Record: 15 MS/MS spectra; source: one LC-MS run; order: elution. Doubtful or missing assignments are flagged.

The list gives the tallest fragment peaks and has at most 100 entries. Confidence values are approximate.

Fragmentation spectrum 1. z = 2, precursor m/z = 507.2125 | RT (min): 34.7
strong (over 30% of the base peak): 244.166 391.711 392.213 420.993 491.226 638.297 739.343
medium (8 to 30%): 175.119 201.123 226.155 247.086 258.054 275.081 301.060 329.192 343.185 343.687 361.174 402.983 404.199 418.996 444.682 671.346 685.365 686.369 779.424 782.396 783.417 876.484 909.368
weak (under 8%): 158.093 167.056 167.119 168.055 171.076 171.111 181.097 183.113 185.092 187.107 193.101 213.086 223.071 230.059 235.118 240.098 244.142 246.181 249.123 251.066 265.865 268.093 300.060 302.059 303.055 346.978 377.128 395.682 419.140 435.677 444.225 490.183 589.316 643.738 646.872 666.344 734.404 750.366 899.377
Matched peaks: 244.166 (y2); 404.199 (y3); 491.226 (y4); 638.297 (y5); 739.343 (y6); 899.377 (y7); 275.081 (b2); 226.155 (y2-H2O); 361.174 (y6-H2O++); 258.054 (b2-NH3); 247.086 (a2)
Ranked matches:
  NC[Carbamidomethyl]TFSC[Carbamidomethyl]PK (confidence 0.99)

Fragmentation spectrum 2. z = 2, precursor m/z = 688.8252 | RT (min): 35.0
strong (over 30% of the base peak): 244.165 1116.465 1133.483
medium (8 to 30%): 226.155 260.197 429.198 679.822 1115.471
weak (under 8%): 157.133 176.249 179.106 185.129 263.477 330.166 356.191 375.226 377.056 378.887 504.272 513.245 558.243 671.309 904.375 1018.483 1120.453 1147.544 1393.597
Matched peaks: 244.165 (y2); 1133.483 (b9); 226.155 (y2-H2O); 1115.471 (b9-H2O); 558.243 (b9-H2O++); 679.822 (parent-H2O++)
Ranked matches:
  HC[Carbamidomethyl]IEM[Oxidation]VM[Oxidation]VTPK (confidence 0.50)

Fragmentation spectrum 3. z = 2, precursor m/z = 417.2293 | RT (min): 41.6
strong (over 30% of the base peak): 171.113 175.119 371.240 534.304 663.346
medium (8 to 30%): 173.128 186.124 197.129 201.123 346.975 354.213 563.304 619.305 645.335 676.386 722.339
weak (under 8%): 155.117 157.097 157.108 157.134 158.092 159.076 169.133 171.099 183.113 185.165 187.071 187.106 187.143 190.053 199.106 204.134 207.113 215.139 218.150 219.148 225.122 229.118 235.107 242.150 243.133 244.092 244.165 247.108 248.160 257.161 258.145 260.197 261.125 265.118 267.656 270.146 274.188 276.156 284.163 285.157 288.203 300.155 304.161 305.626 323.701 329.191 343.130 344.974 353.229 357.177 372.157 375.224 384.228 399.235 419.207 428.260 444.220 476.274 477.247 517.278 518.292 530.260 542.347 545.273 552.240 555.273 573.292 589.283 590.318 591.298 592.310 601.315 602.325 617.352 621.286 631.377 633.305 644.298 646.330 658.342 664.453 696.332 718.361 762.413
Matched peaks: 175.119 (y1); 274.188 (y2); 371.240 (y3); 534.304 (y4); 267.656 (y4++); 663.346 (y5); 762.413 (y6); 171.113 (b2); 300.155 (b3); 157.108 (y1-H2O); 158.092 (y1-NH3); 257.161 (y2-NH3); 353.229 (y3-H2O); 354.213 (y3-NH3); 517.278 (y4-NH3); 645.335 (y5-H2O); 169.133 (int PV-CO); 197.129 (int PV); 201.123 (int VE-CO); 229.118 (int VE); 261.125 (int YP)
Ranked matches:
  AVEYPVR (confidence 0.99)

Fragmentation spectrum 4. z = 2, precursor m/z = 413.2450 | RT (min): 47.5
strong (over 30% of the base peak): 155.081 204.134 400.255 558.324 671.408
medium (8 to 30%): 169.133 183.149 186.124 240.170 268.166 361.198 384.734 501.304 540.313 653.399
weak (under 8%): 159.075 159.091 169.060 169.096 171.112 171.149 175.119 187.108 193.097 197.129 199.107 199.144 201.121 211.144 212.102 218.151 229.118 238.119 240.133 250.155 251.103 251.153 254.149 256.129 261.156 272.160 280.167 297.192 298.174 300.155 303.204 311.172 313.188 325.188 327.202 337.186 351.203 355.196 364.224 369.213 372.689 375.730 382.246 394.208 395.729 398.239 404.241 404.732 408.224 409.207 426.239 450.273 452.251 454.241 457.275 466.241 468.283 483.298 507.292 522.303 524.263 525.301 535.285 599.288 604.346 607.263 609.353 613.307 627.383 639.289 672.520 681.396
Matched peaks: 204.134 (y2); 303.204 (y3); 400.255 (y4); 501.304 (y5); 251.153 (y5++); 558.324 (y6); 671.408 (y7); 384.734 (y8++); 155.081 (b2); 268.166 (b3); 325.188 (b4); 426.239 (b5); 186.124 (y2-H2O); 187.108 (y2-NH3); 382.246 (y4-H2O); 483.298 (y5-H2O); 540.313 (y6-H2O); 653.399 (y7-H2O); 327.202 (y7-H2O++); 375.730 (y8-H2O++); 250.155 (b3-H2O); 408.224 (b5-H2O); 604.346 (b7-H2O); 240.170 (a3); 297.192 (a4); 398.239 (a5); 404.241 (parent-H2O++); 404.732 (parent-NH3++); 159.075 (int GT); 169.133 (int PV-CO); 171.112 (int LG); 183.149 (int PL-CO); 197.129 (int PV); 199.107 (int TP); 211.144 (int PL); 238.119 (int GTP-H2O); 254.149 (int PVG); 256.129 (int GTP); 272.160 (int LGT); 280.167 (int TPV-H2O); 298.174 (int TPV); 355.196 (int GTPV); 369.213 (int PLGT)
Ranked matches:
  GPLGTPVGK (confidence 0.99)

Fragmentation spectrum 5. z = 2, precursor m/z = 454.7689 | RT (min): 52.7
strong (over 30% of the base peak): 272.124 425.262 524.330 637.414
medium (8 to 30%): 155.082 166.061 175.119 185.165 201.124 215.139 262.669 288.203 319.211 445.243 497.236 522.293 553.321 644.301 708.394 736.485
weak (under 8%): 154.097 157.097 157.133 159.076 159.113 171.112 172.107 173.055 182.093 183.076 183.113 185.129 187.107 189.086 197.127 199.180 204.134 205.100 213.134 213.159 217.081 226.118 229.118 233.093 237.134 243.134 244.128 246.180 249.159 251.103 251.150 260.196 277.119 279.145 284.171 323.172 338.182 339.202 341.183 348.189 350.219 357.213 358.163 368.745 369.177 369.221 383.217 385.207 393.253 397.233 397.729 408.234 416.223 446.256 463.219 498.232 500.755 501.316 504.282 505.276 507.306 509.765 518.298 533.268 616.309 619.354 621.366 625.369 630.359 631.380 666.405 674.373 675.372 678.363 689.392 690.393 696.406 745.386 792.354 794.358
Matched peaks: 175.119 (y1); 288.203 (y2); 425.262 (y3); 524.330 (y4); 262.669 (y4++); 637.414 (y5); 319.211 (y5++); 736.485 (y6); 368.745 (y6++); 173.055 (b2); 272.124 (b3); 385.207 (b4); 408.234 (y3-NH3); 507.306 (y4-NH3); 244.128 (a3); 357.213 (a4); 446.256 (parent-NH3++); 185.165 (int VI-CO); 213.159 (int VI); 237.134 (int VH); 251.150 (int HL); 350.219 (int IVH)
Ranked matches:
  GDVIVHLR (confidence 0.99)

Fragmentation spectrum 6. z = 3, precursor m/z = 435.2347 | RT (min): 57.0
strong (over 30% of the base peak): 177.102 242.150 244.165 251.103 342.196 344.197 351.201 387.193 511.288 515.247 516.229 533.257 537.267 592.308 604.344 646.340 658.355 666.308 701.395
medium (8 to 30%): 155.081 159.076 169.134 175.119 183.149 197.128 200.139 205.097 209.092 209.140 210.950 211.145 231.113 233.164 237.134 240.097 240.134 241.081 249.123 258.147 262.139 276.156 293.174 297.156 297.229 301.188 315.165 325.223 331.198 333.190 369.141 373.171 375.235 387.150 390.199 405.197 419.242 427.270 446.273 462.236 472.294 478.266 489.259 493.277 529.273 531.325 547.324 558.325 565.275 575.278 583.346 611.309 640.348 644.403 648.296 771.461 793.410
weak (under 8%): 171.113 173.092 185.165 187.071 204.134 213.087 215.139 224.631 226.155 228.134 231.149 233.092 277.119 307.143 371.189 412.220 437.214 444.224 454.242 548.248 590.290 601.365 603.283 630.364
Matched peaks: 276.156 (y2); 405.197 (y3); 533.257 (y4); 646.340 (y5); 793.410 (y6); 187.071 (b2); 315.165 (b3); 412.220 (b4); 511.288 (b5); 658.355 (b6); 258.147 (y2-H2O); 515.247 (y4-H2O); 516.229 (y4-NH3); 297.156 (b3-H2O); 493.277 (b5-H2O); 640.348 (b6-H2O); 159.076 (a2); 630.364 (a6); 325.223 (int KPV); 344.197 (int PVF); 369.141 (int QEE-H2O); 387.150 (int QEE); 472.294 (int KPVF)
Ranked matches:
  DAKPVFIQEEK (confidence 0.99)

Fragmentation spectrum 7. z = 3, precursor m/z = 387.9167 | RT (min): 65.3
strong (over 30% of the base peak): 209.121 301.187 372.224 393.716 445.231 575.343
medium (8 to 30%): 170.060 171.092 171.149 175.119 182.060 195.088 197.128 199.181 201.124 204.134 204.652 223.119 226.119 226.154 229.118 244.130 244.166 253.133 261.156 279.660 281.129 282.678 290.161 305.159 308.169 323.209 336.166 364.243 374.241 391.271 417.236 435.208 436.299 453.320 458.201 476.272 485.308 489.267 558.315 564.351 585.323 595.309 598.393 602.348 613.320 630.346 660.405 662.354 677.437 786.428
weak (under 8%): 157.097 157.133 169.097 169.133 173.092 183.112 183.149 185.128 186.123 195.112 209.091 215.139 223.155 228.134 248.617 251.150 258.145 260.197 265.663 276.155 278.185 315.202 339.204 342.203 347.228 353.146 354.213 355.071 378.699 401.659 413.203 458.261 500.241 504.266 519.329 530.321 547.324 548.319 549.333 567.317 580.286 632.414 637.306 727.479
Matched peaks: 204.134 (y2); 301.187 (y3); 372.224 (y4); 485.308 (y5); 598.393 (y6); 226.154 (b2); 323.209 (b3); 564.351 (b5); 282.678 (b5++); 677.437 (b6); 186.123 (y2-H2O); 354.213 (y4-H2O); 547.324 (b5-NH3); 660.405 (b6-NH3); 226.119 (int APG); 339.204 (int PIQ)
Ranked matches:
  KPPIQIIAPGK (confidence 0.99)
Probably mixed in: HGIHIIDLNK (3+), giving 195.088 (b2); 261.156 (y2); 308.169 (b3); 374.241 (y3); 445.231 (b4); 489.267 (y4); 558.315 (b5); 602.348 (y5); 786.428 (b7)

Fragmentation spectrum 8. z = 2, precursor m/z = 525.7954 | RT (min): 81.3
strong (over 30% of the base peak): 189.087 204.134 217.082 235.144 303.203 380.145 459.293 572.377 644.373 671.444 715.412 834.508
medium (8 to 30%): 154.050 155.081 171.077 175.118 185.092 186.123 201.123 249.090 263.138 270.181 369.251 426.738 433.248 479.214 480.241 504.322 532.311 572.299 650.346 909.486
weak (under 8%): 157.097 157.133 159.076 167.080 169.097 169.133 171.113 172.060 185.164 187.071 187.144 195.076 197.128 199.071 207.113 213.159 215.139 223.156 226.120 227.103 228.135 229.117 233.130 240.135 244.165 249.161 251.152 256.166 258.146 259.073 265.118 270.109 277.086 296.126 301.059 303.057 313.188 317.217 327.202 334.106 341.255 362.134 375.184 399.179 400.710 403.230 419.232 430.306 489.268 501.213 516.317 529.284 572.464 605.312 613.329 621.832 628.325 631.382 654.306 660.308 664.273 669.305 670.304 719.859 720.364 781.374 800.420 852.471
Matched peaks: 204.134 (y2); 303.203 (y3); 459.293 (y5); 572.377 (y6); 671.444 (y7); 834.508 (y8); 217.082 (b2); 380.145 (b3); 479.214 (b4); 186.123 (y2-H2O); 199.071 (b2-H2O); 362.134 (b3-H2O); 189.087 (a2); 157.097 (int GV); 171.113 (int IG); 185.164 (int VI-CO); 213.159 (int VI); 235.144 (int YV-CO); 256.166 (int GVV); 263.138 (int YV); 270.181 (int VIG); 313.188 (int GVVG); 369.251 (int VIGV)
Ranked matches:
  SEYVIGVVGK (confidence 0.99)
Probably mixed in: M[Oxidation]EGVSFGHAGAIVER (3+), giving 175.118 (y1); 277.086 (b2); 334.106 (b3); 403.230 (y3); 516.317 (y4); 644.373 (y6); 715.412 (y7); 852.471 (y8); 909.486 (y9)

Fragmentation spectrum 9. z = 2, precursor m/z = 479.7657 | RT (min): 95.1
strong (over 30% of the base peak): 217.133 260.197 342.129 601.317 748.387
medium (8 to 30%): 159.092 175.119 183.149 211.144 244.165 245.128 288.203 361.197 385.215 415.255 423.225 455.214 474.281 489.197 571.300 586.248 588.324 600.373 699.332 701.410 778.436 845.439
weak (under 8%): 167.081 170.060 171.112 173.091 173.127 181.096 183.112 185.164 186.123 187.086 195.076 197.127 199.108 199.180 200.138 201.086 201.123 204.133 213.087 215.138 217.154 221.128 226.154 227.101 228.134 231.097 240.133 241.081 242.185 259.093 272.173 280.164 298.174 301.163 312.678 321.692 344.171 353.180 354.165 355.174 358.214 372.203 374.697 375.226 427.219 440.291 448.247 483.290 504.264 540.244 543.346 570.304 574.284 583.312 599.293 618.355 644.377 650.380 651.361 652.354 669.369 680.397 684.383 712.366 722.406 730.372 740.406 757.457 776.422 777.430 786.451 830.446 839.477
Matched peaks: 260.197 (y2); 375.226 (y3); 504.264 (y4); 601.317 (y5); 301.163 (y5++); 748.387 (y6); 374.697 (y6++); 845.439 (y7); 423.225 (y7++); 211.144 (b2); 358.214 (b3); 699.332 (b6); 242.185 (y2-H2O); 583.312 (y5-H2O); 730.372 (y6-H2O); 183.149 (a2); 342.129 (int PED); 455.214 (int PEDI); 489.197 (int FPED); 586.248 (int PFPED)
Ranked matches:
  LPFPEDIK (confidence 0.99)

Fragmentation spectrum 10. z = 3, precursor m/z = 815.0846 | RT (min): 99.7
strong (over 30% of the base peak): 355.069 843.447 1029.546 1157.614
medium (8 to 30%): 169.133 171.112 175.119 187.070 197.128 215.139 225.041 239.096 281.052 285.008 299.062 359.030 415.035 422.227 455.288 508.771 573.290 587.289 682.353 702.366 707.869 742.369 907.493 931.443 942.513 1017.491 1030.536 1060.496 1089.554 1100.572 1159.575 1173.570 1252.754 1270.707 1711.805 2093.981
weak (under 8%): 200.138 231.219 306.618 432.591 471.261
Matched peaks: 843.447 (y7); 422.227 (y7++); 942.513 (y8); 1029.546 (y9); 1100.572 (y10); 1157.614 (y11); 1270.707 (y12); 931.443 (b8); 1173.570 (b10); 587.289 (b10++); 707.869 (b13++); 742.369 (b14-H2O++); 169.133 (int VP-CO); 197.128 (int VP)
Ranked matches:
  KEETKEEGIEIGASVPVEEELK (confidence 0.90)

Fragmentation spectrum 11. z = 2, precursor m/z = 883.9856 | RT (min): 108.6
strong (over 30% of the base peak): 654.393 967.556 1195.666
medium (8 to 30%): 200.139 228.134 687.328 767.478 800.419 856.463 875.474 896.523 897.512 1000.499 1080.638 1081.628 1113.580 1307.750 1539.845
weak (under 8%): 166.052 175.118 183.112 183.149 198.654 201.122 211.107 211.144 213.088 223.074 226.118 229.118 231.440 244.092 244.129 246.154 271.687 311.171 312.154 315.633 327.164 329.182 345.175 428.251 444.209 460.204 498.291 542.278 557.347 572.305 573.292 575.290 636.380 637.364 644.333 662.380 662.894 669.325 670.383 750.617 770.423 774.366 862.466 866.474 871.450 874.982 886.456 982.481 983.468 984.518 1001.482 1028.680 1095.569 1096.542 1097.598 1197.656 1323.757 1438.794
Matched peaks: 175.118 (y1); 246.154 (y2); 557.347 (y5); 654.393 (y6); 767.478 (y7); 896.523 (y8); 967.556 (y9); 1080.638 (y10); 1195.666 (y11); 1323.757 (y12); 662.380 (y12++); 1438.794 (y13); 1539.845 (y14); 770.423 (y14++); 228.134 (b2); 329.182 (b3); 444.209 (b4); 572.305 (b5); 687.328 (b6); 800.419 (b7); 871.450 (b8); 1000.499 (b9); 1113.580 (b10); 636.380 (y6-H2O); 637.364 (y6-NH3); 211.107 (b2-NH3); 311.171 (b3-H2O); 312.154 (b3-NH3); 669.325 (b6-H2O); 982.481 (b9-H2O); 983.468 (b9-NH3); 1095.569 (b10-H2O); 1096.542 (b10-NH3); 200.139 (a2); 874.982 (parent-H2O++); 875.474 (parent-NH3++); 183.149 (int IP-CO); 201.122 (int DI-CO); 211.144 (int IP); 229.118 (int DI); 244.129 (int DK); 327.164 (int TDK-H2O); 345.175 (int TDK); 428.251 (int KDIA); 460.204 (int TDKD)
Ranked matches:
  NITDKDIAEIPPLTAR (confidence 0.99)

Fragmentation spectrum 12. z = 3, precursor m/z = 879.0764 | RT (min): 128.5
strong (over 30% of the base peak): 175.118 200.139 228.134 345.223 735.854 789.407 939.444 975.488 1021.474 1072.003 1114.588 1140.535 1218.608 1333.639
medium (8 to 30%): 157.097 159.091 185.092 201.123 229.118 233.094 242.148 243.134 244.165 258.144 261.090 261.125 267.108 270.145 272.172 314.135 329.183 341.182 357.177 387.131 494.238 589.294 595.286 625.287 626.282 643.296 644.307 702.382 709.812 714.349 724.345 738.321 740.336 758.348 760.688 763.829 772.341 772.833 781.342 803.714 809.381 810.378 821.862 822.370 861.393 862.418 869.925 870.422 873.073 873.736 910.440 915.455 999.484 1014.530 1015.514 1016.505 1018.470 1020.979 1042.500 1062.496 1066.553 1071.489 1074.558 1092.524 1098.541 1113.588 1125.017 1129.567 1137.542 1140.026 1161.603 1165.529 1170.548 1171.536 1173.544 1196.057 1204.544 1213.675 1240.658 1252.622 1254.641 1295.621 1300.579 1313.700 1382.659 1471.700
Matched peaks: 175.118 (y1); 345.223 (y3); 589.294 (y5); 702.382 (y6); 789.407 (y7); 975.488 (y8); 1074.558 (y9); 1161.603 (y10); 1218.608 (y11); 1333.639 (y12); 735.854 (y13++); 809.381 (y14++); 939.444 (y16++); 1020.979 (y17++); 1071.489 (y18++); 1140.026 (y19++); 1204.544 (y20++); 228.134 (b2); 357.177 (b3); 494.238 (b4); 595.286 (b5); 758.348 (b6); 1018.470 (b8); 1165.529 (b9); 781.342 (b13++); 1062.496 (y18-H2O++); 1196.057 (y20-NH3++); 740.336 (b6-H2O); 643.296 (b10-NH3++); 772.341 (b13-H2O++); 772.833 (b13-NH3++); 821.862 (b14-H2O++); 822.370 (b14-NH3++); 200.139 (a2); 329.183 (a3); 1137.542 (a9); 873.073 (parent-H2O+++); 201.123 (int SL); 243.134 (int IE); 261.125 (int YP); 267.108 (int EH); 159.091 (imm. W); 1021.474 (y17++ 13C); 1140.535 (y19++ 13C)
Ranked matches:
  NIEHTYPYFHDGSVWSLEDAVR (confidence 0.99)

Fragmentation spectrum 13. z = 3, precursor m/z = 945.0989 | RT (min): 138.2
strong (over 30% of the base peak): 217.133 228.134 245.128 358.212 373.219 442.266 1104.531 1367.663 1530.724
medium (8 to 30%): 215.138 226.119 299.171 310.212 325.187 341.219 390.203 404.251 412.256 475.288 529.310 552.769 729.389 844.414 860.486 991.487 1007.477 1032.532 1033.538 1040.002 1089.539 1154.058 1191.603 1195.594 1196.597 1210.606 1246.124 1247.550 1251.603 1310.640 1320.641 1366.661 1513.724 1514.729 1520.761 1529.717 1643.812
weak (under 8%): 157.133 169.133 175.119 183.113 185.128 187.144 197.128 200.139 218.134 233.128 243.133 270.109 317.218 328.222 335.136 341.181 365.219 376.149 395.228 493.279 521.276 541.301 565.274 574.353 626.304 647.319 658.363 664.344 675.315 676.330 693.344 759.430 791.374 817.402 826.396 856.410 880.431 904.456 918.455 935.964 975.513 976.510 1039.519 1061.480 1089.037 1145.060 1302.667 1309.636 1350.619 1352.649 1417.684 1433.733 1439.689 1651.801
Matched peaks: 175.119 (y1); 373.219 (y3); 529.310 (y5); 729.389 (y7); 844.414 (y8); 1007.477 (y9); 1104.531 (y10); 552.769 (y10++); 1251.603 (y11); 626.304 (y11++); 1352.649 (y12); 1439.689 (y13); 215.138 (b2); 328.222 (b3); 1061.480 (b10); 1247.550 (b12); 228.134 (y4-NH3++); 826.396 (y8-H2O); 197.128 (b2-H2O); 310.212 (b3-H2O); 187.144 (a2); 376.149 (int PYD)
Ranked matches:
  ITLVDDGSMEEGFSTFPYDAEGVPTR (confidence 0.99)

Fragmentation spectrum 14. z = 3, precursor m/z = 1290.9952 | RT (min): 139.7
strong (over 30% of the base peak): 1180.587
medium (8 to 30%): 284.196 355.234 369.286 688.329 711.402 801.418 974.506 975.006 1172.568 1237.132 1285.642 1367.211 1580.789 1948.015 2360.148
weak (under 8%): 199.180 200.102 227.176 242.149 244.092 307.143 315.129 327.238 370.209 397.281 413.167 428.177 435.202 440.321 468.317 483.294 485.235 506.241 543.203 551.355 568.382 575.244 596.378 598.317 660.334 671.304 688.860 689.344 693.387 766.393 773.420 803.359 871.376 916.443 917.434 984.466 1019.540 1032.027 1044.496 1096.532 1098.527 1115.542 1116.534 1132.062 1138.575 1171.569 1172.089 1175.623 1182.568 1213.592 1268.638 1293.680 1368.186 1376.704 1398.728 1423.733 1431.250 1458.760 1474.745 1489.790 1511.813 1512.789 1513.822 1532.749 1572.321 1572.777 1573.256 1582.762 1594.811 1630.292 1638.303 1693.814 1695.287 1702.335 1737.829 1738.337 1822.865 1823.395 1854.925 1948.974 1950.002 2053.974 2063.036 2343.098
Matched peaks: 307.143 (y2); 435.202 (y4); 506.241 (y5); 766.393 (y7); 1019.540 (y10); 1175.623 (y11); 1376.704 (y13); 688.860 (y13++); 1489.790 (y14); 1948.015 (y19); 974.506 (y19++); 2063.036 (y20); 1032.027 (y20++); 1096.532 (y21++); 1132.062 (y22++); 2360.148 (y23); 1180.587 (y23++); 1237.132 (y24++); 1293.680 (y25++); 1367.211 (y26++); 1431.250 (y27++); 1474.745 (y28++); 1580.789 (y30++); 1638.303 (y31++); 1702.335 (y32++); 1737.829 (y33++); 227.176 (b2); 284.196 (b3); 397.281 (b4); 468.317 (b5); 596.378 (b6); 711.402 (b7); 1138.575 (b11); 1285.642 (b12); 1398.728 (b13); 1511.813 (b14); 1171.569 (y23-H2O++); 1172.089 (y23-NH3++); 1693.814 (y32-NH3++); 693.387 (b7-H2O); 199.180 (a2); 369.286 (a4); 440.321 (a5); 568.382 (a6); 200.102 (int AQ); 242.149 (int GLA); 244.092 (int QD); 315.129 (int AQD); 355.234 (int LGLA); 370.209 (int GLAQ); 413.167 (int PAED); 428.177 (int PDSQ); 575.244 (int PDSQF); 688.329 (int PDSQFL); 975.006 (y19++ 13C); 1738.337 (y33++ 13C)
Ranked matches:
  ILGLAQDPDSQFLIPAEDSGSNIISNRPGVFIAGAC[Carbamidomethyl]K (confidence 0.99)

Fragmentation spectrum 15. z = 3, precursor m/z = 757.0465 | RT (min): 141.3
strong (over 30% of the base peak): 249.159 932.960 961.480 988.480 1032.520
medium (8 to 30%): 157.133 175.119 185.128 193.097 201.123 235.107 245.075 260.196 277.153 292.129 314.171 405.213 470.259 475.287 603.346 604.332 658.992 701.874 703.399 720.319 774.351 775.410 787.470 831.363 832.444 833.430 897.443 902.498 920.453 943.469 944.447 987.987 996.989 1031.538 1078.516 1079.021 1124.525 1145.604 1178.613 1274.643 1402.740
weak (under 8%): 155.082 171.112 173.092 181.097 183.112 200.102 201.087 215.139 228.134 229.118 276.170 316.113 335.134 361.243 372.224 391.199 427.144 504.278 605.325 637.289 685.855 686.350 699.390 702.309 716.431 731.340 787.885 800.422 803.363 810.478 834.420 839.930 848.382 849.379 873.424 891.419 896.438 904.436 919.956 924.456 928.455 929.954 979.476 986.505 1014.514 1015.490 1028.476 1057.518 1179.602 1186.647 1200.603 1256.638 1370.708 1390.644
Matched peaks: 260.196 (y2); 361.243 (y3); 475.287 (y4); 604.332 (y5); 703.399 (y6); 832.444 (y7); 961.480 (y8); 1032.520 (y9); 1145.604 (y10); 1274.643 (y11); 1402.740 (y12); 701.874 (y12++); 775.410 (y13++); 839.930 (y14++); 897.443 (y15++); 932.960 (y16++); 996.989 (y17++); 1078.516 (y18++); 277.153 (b2); 405.213 (b3); 720.319 (b6); 1124.525 (b9); 943.469 (y8-H2O); 944.447 (y8-NH3); 1014.514 (y9-H2O); 1015.490 (y9-NH3); 1256.638 (y11-H2O); 924.456 (y16-NH3++); 987.987 (y17-H2O++); 988.480 (y17-NH3++); 702.309 (b6-H2O); 849.379 (b7-H2O); 249.159 (a2); 157.133 (int LA-CO); 173.092 (int AE-CO); 185.128 (int LA); 200.102 (int QA); 201.087 (int AE); 201.123 (int EV-CO); 215.139 (int TI); 229.118 (int EV); 245.075 (int DE); 276.170 (int FK); 292.129 (int YQ); 314.171 (int ELA); 316.113 (int ADE); 1079.021 (y18++ 13C)
Ranked matches:
  LYQADEFKELAEEVENTIK (confidence 0.99)

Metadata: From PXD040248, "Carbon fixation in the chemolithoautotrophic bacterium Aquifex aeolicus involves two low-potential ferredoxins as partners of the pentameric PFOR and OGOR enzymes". The sample originates from Aquifex aeolicus. Conditions of this sample: strain: VF5; material: cells; medium: SME mineral medium with thiosulfate under H2/CO2; time: late exponential phase; extract: total protein extract (5% SDS), S-Trap digestion. Enzyme: trypsin. Precursors were fragmented using HCD; instrument: Q Exactive.